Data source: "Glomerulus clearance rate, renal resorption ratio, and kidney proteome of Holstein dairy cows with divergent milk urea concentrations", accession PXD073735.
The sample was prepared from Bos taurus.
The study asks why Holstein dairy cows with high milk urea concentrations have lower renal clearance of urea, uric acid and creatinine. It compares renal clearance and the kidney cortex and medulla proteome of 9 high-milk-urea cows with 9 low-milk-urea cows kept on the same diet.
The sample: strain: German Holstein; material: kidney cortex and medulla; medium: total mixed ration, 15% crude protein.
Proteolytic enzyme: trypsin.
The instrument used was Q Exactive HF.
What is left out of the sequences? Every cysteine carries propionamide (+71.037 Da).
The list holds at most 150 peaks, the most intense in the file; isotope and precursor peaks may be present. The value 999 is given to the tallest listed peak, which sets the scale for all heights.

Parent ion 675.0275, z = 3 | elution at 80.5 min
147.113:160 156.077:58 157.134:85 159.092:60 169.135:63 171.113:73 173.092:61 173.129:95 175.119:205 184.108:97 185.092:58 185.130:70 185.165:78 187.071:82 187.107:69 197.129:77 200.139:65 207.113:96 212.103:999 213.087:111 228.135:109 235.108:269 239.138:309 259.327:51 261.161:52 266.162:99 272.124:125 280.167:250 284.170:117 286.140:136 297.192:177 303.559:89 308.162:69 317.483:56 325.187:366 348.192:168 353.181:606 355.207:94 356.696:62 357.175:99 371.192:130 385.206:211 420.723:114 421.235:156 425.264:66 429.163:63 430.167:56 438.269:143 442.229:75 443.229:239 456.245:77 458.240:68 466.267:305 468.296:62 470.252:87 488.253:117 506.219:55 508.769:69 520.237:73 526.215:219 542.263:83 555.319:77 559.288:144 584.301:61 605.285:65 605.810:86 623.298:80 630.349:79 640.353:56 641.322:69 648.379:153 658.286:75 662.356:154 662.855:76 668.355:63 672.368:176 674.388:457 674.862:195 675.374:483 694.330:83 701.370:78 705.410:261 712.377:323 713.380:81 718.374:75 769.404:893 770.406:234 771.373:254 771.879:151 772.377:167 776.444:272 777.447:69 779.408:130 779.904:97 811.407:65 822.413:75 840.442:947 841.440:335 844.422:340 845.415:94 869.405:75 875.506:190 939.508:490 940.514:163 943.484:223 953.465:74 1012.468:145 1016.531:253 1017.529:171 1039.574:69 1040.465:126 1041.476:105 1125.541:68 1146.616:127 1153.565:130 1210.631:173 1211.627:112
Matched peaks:
147.113  y1 +K
284.170  y2 +H
355.207  y3 +A
468.296  y4 +L
308.162  y5++ +M[Oxidation]
712.377  y6 +P
356.696  y6++
769.404  y7 +G
385.206  y7++
840.442  y8 +A
420.723  y8++
939.508  y9 +V
470.252  y9++
1210.631  y12 +GDV
605.810  y12++
662.356  y13++ +I
779.408  y15++ +YA
239.138  b2 +[Formyl]-IP
353.181  b3 +N
466.267  b4 +I
266.162  y2-H2O
648.379  y6-CH4SO
776.444  y8-CH4SO
875.506  y9-CH4SO
325.187  a3
438.269  a4
228.135  internal VAG
272.124  internal GDV
286.140  internal IGD
348.192  internal IYA
357.175  internal AIGD
371.192  internal GDVV
488.253  internal PNIY
559.288  internal PNIYA
672.368  internal PNIYAI
662.855  y13++ M+1
713.380  y6 M+1
770.406  y7 M+1
777.447  y8-CH4SO M+1
779.904  y15++ M+1
841.440  y8 M+1
940.514  y9 M+1
1211.627  y12 M+1
Putative peptide: [Formyl]-IPNIYAIGDVVAGPM[Oxidation]LAHK (high, 85%)
PTMs: formylation on the N-terminus and oxidation on M15
Elemental formula: C92H147N23O26S
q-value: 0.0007
Source protein: Dihydrolipoyl dehydrogenase, mitochondrial (DLD, F1N206)
Organism: Bos taurus